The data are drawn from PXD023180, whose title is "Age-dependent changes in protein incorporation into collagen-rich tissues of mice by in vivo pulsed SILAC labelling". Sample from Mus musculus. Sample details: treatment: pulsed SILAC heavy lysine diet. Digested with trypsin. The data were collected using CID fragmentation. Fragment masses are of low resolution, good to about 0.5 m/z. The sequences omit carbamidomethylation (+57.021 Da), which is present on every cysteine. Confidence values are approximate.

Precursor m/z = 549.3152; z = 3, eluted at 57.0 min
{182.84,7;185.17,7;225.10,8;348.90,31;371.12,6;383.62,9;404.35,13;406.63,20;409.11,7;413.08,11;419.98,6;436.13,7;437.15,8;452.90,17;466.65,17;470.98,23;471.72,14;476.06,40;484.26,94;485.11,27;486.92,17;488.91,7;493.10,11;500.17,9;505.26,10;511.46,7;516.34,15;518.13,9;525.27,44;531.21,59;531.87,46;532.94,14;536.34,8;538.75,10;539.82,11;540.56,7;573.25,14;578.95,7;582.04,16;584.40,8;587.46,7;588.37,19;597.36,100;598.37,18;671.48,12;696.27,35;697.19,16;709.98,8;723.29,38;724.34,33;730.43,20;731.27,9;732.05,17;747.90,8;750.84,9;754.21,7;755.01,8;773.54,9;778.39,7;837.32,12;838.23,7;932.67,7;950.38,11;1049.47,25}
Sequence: ALTGHLEEVVLAM(+15.99)LK(+6.02)
Confidence: leaning, 70%
Neutral mass: 1644.924 Da
Identified fragments: b2 = 185.17, y6^2 = 348.90, y3 = 413.08, b9-H2O^2 = 466.65, b9^2 = 476.06, y4 = 484.26, y4 isotope = 485.11, b10-H2O^2 = 516.34, b10^2 = 525.27, b11^2 = 582.04, y5 = 597.36, y5 isotope = 598.37, y6 = 696.27, y6 isotope = 697.19, y7-NH3 = 778.39, b9 = 950.38, b10 = 1049.47